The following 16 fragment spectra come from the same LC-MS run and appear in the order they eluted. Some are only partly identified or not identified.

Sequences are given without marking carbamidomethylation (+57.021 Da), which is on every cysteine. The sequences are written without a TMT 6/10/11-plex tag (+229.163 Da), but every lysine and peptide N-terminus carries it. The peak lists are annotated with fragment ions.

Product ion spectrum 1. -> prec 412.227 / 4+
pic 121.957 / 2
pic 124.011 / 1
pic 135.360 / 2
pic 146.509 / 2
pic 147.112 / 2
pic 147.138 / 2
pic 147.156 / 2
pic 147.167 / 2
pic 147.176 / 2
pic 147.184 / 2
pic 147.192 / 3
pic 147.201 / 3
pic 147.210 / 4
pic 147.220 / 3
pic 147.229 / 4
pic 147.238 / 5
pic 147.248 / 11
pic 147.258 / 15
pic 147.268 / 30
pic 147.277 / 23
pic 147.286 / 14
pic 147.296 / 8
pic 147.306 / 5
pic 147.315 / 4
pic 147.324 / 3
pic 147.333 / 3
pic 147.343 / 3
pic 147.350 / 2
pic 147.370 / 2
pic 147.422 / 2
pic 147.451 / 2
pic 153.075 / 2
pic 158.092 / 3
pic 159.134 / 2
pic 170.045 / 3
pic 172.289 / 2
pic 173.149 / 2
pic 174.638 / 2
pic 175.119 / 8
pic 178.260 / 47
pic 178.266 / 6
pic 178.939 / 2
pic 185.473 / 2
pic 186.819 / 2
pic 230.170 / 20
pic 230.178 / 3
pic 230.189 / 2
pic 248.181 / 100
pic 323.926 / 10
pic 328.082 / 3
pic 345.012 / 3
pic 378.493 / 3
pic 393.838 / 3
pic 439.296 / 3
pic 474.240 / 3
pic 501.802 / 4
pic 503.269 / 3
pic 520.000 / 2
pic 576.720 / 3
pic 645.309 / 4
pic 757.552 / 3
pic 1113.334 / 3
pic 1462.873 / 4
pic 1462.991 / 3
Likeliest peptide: unidentified

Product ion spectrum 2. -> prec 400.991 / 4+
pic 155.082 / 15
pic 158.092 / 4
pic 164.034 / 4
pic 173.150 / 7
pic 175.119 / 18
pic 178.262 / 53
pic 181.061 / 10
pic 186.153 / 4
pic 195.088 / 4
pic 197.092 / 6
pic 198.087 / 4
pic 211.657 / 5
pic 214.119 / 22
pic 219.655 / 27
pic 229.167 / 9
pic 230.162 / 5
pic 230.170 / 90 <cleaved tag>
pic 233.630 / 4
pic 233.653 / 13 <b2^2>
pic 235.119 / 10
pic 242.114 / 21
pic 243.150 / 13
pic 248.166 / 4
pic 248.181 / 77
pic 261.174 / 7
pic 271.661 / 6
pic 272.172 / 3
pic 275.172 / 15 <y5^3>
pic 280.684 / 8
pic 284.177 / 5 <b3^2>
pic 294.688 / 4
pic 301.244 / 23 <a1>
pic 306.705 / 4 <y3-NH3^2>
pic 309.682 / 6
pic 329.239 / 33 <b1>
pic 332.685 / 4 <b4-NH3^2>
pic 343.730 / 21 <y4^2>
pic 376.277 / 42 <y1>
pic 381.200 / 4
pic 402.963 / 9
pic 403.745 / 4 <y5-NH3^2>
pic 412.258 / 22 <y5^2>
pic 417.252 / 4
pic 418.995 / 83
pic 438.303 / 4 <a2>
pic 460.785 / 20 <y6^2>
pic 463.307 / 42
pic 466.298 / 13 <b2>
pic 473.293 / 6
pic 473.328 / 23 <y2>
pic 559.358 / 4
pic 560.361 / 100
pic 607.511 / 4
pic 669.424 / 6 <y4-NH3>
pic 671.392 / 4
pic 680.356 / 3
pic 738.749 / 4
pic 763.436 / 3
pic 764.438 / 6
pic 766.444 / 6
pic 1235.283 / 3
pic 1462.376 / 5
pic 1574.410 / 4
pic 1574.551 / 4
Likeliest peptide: VHTNPHGRPK - 0.95
Mods: only the fixed ones
Intensity explained: 34%
Residues the ladder does not order: G7-R8

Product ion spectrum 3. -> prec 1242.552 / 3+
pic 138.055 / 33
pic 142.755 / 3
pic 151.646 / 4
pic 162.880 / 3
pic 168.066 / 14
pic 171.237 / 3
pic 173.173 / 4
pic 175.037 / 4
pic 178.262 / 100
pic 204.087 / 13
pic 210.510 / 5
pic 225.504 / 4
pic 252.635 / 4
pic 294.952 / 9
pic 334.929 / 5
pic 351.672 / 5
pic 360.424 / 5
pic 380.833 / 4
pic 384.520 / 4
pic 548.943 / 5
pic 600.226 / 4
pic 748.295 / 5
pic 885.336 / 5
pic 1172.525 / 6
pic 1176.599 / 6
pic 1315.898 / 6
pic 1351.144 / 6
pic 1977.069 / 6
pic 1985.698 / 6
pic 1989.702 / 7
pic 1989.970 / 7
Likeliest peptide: unidentified

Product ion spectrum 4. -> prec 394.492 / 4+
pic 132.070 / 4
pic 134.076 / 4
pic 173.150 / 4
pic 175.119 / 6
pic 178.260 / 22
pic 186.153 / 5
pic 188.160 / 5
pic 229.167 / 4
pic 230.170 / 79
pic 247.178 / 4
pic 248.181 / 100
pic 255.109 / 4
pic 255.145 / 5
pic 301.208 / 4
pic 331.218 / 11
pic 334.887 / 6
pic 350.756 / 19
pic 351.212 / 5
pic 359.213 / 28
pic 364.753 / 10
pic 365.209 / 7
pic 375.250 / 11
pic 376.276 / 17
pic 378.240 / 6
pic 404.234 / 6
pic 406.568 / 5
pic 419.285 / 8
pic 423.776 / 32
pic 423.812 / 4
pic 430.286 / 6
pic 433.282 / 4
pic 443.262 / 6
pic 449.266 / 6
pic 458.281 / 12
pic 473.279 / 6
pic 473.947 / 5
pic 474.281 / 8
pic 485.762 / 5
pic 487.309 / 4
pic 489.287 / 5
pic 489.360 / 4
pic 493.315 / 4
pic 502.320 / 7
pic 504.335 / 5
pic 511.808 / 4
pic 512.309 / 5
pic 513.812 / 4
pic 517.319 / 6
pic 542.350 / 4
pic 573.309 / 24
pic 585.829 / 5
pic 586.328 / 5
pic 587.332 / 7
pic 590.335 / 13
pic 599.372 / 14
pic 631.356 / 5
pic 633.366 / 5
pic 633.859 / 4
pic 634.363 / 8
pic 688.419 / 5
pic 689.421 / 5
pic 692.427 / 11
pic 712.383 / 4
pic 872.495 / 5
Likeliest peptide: none found

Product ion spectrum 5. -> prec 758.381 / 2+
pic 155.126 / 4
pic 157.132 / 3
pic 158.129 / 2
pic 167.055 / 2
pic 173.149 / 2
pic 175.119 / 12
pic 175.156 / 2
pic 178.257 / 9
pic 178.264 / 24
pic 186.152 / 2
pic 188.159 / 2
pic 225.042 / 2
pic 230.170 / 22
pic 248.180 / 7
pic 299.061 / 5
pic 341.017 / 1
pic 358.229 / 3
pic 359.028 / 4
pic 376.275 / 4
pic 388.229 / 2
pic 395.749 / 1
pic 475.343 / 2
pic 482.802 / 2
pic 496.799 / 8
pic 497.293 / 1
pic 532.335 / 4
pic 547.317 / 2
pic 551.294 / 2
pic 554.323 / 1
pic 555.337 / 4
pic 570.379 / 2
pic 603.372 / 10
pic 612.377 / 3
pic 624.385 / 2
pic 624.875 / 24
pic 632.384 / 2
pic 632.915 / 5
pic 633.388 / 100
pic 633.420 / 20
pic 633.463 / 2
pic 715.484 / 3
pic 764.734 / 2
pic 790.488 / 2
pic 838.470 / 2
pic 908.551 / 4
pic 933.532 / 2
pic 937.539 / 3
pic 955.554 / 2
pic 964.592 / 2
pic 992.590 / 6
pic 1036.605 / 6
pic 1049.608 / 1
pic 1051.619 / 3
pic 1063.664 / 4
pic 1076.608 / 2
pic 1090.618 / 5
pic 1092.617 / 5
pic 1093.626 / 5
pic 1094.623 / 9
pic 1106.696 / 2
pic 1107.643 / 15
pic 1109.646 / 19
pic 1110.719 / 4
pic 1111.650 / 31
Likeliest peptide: unassigned

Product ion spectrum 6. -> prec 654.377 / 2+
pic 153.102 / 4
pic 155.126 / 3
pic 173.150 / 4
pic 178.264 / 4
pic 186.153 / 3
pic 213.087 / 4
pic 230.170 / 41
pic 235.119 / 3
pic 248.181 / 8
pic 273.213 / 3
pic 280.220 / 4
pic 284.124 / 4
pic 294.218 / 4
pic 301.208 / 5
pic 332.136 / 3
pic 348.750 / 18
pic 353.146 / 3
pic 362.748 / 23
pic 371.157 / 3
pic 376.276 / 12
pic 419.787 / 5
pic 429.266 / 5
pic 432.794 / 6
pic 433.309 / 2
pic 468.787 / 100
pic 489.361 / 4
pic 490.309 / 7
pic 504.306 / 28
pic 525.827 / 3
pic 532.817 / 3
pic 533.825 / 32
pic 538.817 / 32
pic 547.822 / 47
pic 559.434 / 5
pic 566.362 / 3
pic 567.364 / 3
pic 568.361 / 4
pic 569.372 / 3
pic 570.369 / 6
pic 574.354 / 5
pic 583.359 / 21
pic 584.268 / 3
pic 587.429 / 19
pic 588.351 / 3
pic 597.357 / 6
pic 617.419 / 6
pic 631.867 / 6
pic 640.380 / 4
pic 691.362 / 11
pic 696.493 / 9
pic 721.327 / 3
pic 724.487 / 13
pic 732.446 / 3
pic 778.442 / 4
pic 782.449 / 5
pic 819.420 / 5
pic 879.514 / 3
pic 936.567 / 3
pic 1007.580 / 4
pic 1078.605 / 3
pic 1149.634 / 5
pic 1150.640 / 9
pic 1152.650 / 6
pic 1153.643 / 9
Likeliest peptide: unidentified

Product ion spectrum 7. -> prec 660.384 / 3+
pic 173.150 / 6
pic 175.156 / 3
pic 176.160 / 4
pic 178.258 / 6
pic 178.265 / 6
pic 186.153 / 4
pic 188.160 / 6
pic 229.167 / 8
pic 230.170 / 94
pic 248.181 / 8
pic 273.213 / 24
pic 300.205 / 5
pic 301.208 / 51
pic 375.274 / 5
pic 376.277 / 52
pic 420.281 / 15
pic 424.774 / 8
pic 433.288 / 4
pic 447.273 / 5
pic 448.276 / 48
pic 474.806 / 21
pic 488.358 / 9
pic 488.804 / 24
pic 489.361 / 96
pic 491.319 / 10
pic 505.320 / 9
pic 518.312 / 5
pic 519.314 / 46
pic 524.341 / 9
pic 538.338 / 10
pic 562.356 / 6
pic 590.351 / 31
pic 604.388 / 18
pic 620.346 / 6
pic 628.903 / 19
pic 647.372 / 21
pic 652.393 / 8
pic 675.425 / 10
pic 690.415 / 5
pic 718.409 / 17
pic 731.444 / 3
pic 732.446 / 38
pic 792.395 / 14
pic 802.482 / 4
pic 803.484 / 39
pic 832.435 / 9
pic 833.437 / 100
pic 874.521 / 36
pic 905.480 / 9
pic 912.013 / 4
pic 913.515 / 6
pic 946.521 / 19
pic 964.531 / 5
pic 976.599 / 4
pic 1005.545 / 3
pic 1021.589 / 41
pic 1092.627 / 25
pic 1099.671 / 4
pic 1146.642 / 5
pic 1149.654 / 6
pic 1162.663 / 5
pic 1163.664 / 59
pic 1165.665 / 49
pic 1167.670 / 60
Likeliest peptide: no peptide assigned

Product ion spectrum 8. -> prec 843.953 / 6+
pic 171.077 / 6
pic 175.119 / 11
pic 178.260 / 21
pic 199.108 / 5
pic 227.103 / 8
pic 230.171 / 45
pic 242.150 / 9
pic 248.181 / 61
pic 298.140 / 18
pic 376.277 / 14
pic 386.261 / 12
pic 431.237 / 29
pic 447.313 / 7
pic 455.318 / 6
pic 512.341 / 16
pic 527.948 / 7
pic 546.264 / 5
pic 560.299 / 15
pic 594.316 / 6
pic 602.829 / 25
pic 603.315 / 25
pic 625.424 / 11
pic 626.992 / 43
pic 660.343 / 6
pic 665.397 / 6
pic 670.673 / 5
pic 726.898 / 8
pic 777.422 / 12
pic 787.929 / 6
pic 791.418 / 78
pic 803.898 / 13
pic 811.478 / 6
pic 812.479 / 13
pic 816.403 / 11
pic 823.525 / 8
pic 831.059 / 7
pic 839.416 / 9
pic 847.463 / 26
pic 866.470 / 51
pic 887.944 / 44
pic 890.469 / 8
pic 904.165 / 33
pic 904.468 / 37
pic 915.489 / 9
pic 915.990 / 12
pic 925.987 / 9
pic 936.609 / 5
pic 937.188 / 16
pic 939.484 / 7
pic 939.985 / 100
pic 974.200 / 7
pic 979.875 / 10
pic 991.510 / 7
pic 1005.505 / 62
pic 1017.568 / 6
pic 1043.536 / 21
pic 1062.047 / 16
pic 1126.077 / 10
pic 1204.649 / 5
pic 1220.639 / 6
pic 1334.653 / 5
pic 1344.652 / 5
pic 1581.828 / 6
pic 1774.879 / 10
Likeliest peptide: unknown

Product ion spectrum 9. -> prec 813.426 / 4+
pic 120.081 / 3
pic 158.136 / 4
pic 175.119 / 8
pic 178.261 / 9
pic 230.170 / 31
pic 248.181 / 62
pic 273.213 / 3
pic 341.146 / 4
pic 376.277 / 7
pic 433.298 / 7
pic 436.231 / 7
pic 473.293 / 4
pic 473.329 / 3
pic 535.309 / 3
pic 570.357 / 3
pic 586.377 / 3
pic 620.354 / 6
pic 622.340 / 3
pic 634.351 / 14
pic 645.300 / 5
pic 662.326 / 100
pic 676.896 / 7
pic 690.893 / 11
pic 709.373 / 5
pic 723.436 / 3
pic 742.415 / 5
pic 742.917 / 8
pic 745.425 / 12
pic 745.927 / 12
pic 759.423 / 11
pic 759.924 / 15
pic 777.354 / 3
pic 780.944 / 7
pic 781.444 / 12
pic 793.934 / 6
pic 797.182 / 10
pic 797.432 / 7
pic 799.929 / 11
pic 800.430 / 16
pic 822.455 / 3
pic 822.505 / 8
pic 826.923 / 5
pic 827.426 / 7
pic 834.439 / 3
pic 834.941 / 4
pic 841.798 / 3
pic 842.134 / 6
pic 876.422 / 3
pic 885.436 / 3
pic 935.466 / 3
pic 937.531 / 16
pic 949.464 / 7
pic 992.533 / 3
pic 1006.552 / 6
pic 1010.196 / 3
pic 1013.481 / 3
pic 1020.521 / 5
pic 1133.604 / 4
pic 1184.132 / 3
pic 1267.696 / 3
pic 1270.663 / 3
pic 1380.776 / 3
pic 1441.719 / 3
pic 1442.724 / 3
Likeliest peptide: unknown

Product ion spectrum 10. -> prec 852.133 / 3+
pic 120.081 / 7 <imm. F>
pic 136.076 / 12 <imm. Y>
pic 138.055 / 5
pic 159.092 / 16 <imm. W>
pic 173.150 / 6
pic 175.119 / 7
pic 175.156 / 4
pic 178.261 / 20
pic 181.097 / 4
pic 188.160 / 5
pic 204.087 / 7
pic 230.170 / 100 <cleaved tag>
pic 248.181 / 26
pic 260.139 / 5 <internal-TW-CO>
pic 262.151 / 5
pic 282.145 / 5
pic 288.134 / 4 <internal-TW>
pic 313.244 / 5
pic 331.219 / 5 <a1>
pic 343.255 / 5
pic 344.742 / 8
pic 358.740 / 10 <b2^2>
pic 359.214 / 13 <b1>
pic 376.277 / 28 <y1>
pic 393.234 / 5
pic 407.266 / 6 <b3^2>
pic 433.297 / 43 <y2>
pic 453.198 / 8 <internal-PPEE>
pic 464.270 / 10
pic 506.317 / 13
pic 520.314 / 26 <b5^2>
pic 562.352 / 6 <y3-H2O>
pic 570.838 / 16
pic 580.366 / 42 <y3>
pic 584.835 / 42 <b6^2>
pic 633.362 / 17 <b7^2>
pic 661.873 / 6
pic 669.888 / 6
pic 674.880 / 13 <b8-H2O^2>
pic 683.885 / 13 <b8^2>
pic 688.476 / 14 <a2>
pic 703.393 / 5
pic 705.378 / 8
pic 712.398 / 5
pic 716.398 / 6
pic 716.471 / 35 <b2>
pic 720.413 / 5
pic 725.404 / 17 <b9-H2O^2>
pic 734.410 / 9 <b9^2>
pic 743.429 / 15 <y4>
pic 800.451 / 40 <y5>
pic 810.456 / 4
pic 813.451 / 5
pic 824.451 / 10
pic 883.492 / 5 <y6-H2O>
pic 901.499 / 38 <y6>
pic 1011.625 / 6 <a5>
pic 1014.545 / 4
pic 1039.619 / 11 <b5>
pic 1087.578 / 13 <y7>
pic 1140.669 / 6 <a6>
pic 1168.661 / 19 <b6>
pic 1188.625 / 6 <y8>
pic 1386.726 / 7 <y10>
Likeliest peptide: EKPPEEPTTWTGYFGK - 0.99
Mods: only the fixed ones
Intensity explained: 75%
From protein: WD repeat domain phosphoinositide-interacting protein 2 (Wipi2, G3GVD7)
Position in protein: 264-279
Protein's organism: Cricetulus griseus
Residues the ladder does not order: P4-E5

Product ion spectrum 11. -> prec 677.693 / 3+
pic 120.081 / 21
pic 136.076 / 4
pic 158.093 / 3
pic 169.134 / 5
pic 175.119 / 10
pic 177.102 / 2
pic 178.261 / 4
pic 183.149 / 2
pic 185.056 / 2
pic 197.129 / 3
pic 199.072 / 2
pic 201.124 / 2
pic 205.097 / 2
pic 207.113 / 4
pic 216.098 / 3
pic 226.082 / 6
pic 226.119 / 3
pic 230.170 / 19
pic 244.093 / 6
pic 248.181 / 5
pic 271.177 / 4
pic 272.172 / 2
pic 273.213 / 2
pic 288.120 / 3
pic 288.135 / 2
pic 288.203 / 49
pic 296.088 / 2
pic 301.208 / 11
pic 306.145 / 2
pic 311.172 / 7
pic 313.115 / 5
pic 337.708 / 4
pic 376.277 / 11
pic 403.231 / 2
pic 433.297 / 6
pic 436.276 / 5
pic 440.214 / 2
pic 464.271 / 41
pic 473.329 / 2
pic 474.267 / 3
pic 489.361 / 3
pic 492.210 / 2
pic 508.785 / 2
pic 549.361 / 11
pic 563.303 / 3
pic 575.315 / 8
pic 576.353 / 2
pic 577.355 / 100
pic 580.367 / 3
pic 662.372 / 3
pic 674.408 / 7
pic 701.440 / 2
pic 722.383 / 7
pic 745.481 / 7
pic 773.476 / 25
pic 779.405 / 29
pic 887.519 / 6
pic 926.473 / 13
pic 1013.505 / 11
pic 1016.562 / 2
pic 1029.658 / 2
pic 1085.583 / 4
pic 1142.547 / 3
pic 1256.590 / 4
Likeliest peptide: not identified
Some peaks fit a peptide that may have been co-isolated: AYLPVNESFGFTADLR (3+), giving y1 175.119, y2 288.203, y3 403.231, b2 464.271, y4 474.267, y5 575.315, b3 577.355, b4 674.408, y6 722.383, b5 773.476, y7 779.405, b6 887.519, y8 926.473, y9 1013.505, b7 1016.562, y10 1142.547, y11 1256.590

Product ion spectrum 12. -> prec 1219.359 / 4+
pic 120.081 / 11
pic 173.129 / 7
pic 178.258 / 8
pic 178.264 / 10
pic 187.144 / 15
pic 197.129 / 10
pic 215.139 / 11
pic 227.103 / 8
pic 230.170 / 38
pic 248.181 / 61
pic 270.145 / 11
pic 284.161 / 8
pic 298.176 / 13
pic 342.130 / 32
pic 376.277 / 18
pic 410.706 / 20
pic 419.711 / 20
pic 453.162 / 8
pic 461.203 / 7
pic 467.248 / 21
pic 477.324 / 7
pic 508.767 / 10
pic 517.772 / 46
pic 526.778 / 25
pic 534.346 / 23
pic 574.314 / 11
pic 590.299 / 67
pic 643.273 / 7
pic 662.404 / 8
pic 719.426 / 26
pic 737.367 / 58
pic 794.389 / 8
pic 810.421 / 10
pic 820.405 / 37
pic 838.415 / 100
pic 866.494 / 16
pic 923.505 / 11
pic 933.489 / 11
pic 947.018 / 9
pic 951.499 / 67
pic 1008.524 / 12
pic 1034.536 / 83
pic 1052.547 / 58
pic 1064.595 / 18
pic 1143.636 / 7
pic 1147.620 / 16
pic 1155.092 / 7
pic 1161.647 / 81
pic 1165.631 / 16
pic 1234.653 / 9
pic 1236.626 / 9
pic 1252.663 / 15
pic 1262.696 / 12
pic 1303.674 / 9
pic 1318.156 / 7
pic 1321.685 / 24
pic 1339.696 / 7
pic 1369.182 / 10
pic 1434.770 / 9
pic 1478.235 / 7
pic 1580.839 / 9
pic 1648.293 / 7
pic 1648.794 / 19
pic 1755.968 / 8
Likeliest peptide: unassigned

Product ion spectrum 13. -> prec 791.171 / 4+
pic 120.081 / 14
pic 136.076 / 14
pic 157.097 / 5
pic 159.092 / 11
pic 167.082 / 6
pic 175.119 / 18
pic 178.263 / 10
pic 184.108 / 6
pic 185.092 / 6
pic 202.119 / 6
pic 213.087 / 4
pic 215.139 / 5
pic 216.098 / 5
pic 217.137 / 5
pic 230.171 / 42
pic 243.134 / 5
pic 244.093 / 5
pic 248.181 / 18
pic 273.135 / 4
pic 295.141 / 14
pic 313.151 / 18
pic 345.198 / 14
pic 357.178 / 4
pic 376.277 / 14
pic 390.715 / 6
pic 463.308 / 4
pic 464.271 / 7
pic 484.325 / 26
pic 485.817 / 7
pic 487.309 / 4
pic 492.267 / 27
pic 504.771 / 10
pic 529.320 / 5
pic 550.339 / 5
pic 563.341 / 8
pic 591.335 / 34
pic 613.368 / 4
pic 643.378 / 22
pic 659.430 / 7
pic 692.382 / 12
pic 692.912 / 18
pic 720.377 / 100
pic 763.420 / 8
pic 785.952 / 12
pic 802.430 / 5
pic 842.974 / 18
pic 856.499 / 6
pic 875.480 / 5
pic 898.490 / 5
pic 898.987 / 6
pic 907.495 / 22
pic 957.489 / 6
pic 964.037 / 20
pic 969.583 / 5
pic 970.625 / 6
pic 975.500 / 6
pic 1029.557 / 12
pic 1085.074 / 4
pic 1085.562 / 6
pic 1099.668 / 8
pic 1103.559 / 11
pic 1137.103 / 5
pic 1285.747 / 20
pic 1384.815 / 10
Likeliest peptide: unidentified

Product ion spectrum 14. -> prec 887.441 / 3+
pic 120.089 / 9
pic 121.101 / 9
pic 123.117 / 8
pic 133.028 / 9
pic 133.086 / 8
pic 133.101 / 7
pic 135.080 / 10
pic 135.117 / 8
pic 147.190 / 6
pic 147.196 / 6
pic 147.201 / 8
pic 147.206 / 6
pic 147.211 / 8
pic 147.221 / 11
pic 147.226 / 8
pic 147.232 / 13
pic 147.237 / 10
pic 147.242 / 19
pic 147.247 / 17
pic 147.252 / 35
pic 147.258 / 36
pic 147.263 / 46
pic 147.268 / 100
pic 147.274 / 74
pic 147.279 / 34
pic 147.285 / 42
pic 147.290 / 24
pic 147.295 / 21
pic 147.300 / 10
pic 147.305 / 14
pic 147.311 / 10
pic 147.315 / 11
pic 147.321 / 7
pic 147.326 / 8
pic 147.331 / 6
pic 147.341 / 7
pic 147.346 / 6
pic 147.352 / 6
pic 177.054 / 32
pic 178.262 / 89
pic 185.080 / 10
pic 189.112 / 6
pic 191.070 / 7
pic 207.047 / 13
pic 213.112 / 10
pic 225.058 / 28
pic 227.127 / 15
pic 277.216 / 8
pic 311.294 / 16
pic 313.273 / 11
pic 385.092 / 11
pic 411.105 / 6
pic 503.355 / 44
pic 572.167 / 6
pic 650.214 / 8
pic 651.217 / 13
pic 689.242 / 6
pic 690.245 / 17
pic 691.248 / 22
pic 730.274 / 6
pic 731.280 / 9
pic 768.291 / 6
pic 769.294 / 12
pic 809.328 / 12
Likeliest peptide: unidentified

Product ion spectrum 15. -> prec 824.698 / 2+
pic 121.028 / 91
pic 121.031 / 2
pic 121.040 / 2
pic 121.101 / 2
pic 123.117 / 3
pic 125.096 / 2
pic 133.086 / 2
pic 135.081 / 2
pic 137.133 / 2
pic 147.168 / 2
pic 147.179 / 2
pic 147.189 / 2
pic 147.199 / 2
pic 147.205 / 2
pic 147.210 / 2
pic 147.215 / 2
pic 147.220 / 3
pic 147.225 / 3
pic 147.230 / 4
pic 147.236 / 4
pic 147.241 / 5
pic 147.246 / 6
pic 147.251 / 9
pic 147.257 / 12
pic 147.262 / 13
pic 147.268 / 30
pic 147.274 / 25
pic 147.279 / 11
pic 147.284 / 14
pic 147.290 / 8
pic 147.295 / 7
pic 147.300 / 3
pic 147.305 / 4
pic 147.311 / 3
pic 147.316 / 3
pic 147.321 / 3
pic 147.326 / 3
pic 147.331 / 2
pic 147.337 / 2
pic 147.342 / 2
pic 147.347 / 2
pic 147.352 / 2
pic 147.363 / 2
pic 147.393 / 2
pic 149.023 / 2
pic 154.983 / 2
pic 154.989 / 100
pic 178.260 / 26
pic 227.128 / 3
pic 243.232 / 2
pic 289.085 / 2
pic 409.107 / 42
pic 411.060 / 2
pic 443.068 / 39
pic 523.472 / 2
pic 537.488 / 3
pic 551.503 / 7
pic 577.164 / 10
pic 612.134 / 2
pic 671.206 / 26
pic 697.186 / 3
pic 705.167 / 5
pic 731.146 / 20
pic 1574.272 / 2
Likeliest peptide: none found

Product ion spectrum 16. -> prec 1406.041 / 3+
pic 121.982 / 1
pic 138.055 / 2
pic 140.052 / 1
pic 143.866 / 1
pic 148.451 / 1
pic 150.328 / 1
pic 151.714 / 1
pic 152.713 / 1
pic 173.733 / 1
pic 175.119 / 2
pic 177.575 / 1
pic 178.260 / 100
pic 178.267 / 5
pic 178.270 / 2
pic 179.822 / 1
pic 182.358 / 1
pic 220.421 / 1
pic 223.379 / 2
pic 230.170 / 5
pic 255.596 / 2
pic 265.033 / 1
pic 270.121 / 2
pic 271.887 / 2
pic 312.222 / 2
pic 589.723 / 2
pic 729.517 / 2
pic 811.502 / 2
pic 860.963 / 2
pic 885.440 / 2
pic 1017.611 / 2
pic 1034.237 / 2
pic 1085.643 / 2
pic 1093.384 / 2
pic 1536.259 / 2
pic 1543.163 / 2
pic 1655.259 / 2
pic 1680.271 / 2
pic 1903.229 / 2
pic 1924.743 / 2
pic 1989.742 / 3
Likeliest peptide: no confident match

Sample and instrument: In terms of species, the sample is from Cricetulus griseus. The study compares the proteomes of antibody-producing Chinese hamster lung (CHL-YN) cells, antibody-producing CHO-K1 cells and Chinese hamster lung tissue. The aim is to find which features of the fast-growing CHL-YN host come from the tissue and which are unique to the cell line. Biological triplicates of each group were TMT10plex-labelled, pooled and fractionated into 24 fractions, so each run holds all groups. Sample details: tmt channels: CHO-K1-IgG cells, CHL-YN-IgG cells, lung tissue (triplicates); fraction: 12. Proteolysis was carried out with trypsin. Note that the data were acquired on Orbitrap Fusion Lumos with HCD fragmentation.